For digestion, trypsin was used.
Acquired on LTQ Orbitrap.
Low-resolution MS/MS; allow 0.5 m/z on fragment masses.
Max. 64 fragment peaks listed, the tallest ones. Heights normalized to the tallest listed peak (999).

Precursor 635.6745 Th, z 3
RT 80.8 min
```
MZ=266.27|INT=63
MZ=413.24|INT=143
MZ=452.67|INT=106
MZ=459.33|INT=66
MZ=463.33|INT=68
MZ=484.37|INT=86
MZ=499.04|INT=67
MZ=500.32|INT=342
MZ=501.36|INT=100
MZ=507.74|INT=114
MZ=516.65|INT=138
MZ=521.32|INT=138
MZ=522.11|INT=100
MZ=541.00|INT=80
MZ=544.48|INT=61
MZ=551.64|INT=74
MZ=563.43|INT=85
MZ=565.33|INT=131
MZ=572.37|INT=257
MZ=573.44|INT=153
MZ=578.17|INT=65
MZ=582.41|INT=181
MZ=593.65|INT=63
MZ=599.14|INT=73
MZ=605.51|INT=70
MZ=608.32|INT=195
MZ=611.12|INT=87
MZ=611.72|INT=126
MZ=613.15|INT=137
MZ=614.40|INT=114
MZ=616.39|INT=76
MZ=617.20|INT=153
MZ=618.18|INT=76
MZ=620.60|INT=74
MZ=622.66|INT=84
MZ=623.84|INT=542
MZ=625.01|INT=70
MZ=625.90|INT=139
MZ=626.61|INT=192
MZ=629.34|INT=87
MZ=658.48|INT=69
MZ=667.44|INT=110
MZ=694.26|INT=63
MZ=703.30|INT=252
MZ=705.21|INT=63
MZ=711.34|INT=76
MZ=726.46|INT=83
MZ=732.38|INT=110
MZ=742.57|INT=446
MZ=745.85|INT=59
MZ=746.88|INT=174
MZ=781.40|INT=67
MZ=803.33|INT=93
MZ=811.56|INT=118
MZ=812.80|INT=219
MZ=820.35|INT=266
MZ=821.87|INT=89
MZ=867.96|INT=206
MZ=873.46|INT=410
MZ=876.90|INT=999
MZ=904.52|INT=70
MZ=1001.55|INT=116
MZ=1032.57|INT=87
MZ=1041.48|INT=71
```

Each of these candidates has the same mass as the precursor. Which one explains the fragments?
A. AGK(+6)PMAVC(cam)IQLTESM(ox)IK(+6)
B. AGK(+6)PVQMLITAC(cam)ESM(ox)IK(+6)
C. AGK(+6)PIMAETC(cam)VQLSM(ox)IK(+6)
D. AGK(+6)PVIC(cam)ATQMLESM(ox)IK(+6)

D, peptide AGK(+6)PVIC(cam)ATQMLESM(ox)IK(+6).

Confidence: high
Peak annotations: y2 (266.27); y3 (413.24); y4 (500.32); y5 (629.34); y6 (742.57); y7 (873.46); y8 (1001.55); y11(2+) (667.44); y14(2+) (821.87); b5 (459.33); b6 (572.37); b7 (732.38); b8 (803.33); b9 (904.52); b9(2+) (452.67); b10 (1032.57); b10(2+) (516.65); b11(2+) (582.41); b13(2+) (703.30); b14(2+) (746.88); b15(2+) (820.35); b16(2+) (876.90); y11-H2O(2+) (658.48); b15-H2O(2+) (811.56); b16-H2O(2+) (867.96)